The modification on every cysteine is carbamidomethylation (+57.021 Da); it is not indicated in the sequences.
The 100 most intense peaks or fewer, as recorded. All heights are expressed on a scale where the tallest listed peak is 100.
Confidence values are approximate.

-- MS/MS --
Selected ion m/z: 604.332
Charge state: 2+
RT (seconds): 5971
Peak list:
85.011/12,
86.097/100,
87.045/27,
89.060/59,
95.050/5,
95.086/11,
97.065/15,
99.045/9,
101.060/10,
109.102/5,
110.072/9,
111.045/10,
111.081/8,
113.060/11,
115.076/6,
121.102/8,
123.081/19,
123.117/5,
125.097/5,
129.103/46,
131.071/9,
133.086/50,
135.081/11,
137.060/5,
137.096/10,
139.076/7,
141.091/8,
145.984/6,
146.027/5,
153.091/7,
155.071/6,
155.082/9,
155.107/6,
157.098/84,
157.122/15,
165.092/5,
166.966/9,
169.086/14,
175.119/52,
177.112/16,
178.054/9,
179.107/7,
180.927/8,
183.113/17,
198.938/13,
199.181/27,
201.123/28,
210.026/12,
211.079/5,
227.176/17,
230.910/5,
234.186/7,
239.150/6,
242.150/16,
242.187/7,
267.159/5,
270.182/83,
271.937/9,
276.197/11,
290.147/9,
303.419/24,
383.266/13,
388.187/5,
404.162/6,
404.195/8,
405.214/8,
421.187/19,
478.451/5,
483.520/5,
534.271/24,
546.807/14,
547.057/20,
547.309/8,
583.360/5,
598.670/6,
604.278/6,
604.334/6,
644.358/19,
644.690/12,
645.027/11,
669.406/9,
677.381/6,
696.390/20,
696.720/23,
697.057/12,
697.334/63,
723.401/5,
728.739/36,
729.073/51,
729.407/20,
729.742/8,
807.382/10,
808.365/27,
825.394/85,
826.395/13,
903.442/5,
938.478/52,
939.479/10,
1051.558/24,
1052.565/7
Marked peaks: {"175.119": "y_1 +R", "290.147": "y_2 +D", "421.187": "y_3 +M", "534.271": "y_4 +L", "697.334": "y_5 +Y", "825.394": "y_6 +Q", "938.478": "y_7 +I", "1051.558": "y_8 +L", "157.098": "b_1 +[Carbamyl]-L", "270.182": "b_2 +L", "383.266": "b_3 +I", "404.162": "y_3-NH3", "807.382": "y_6-H2O", "808.365": "y_6-NH3", "404.195": "y_6-H2O^2", "129.103": "a_1", "242.187": "a_2", "604.334": "precursor^2", "199.181": "int(LI-CO)", "227.176": "int(LI)", "242.150": "int(IQ)", "405.214": "int(IQY)", "86.097": "L/I immonium", "826.395": "y_6 iso1", "939.479": "y_7 iso1", "1052.565": "y_8 iso1"}
What it could be: {"[Carbamyl]-LLIQYLMDR": "90%"}
Molecular formula: C54H90N14O15S; Intensity explained: 47%; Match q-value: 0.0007; From protein: Probable cytosol aminopeptidase (pepA, A0A0S4KS88); Protein's organism: Candidatus Nitrospira; Measured neutral mass: 1206.649 Da; Order not fixed by the main ion series: none

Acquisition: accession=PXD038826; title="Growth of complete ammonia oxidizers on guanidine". The sample derives from Candidatus Nitrospira inopinata. Protein digestion was performed with trypsin. The instrument in this experiment was Q Exactive HF; ions were fragmented by HCD.